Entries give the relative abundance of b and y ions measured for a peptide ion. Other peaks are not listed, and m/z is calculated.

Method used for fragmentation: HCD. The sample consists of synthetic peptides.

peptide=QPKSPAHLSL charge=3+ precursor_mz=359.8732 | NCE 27
110.071 92 imm(H)
132.102 100 y1
219.134 70 y2
226.119 1 b2
319.187 17 y6(2+)
332.218 4 y3
362.703 2 y7(2+)
373.701 8 b7(2+)
426.751 3 y8(2+)
430.243 5 b8(2+)
441.246 2 b4
469.277 9 y4
473.759 18 b9(2+)
475.277 10 y9(2+)
538.298 1 b5
540.314 10 y5
609.336 2 b6
637.367 19 y6
724.399 8 y7
746.394 1 b7
852.494 2 y8

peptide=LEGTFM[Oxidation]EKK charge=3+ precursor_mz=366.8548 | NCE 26
138.108 1 y2(2+)
147.113 43 y1
243.134 38 b2
275.208 61 y2
276.147 2 y4(2+)
300.155 1 b3
349.681 40 y5(2+)
400.205 31 y6(2+)
401.203 4 b4
404.250 24 y3
428.715 100 y7(2+)
476.726 1 b8(2+)
493.237 28 y8(2+)
551.286 55 y4
698.354 67 y5
799.402 9 y6
856.423 8 y7

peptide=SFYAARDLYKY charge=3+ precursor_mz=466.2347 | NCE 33
182.081 91 y1
235.108 49 b2
310.176 100 y2
500.267 61 y8(2+)
581.798 43 y9(2+)
655.332 17 y10(2+)
999.526 25 y8

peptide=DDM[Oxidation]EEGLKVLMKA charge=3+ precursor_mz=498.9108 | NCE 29
218.150 41 y2
231.061 30 b2
281.175 5 y5(2+)
345.223 6 y6(2+)
349.190 19 y3
378.097 14 b3
430.275 30 y8(2+)
462.274 28 y4
494.797 28 y9(2+)
559.318 54 y10(2+)
561.343 21 y5
632.836 100 y11(2+)
689.438 9 y6
806.287 6 b7